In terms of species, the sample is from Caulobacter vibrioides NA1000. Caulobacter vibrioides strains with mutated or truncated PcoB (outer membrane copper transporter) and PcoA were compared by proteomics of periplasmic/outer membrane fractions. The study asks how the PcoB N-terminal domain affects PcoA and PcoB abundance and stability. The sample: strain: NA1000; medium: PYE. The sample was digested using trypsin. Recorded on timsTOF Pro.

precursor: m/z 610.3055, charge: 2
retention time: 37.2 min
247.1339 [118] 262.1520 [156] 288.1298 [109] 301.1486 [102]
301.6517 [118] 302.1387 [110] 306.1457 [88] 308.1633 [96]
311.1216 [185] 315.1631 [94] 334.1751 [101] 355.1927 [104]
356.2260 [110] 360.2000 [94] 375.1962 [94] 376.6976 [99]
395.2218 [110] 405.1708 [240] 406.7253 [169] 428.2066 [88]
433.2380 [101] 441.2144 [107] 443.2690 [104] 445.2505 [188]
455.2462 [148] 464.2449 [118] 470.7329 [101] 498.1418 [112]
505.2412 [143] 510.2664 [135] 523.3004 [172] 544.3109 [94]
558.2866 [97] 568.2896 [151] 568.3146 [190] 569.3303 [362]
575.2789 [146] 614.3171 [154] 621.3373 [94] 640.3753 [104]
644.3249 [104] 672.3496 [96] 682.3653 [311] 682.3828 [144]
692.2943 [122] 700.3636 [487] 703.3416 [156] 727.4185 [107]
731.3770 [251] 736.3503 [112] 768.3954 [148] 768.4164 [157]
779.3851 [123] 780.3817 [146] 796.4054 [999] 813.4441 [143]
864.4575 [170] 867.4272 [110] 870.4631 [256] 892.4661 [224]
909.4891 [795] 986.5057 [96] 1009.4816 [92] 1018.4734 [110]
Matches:
1. GHIFLNNIYE (99%)
Mods: none
Chemical formula: C57H82N14O16
Calculated mass: 1218.6033 Da
Share of listed intensity explained: 29%
Bond coverage: 4 of 9
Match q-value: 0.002
Source protein: Protein tyrosine phosphatase (CCNA_03050, A0A0H3CC46)
Position in protein: 188-197
Protein's organism: Caulobacter vibrioides
Observed mass: 1218.596 Da
Termini: one end was not made by the enzyme
Residues whose order the peaks leave open: G1-L5, Y9-E10
Fragment assignments: y2 at 311.1216, b5 at 568.3146, b6 at 682.3653, b7 at 796.4054, b8 at 909.4891, b7-NH3 at 779.3851, b8-NH3 at 892.4661, a7 at 768.4164, NNIY internal at 505.2412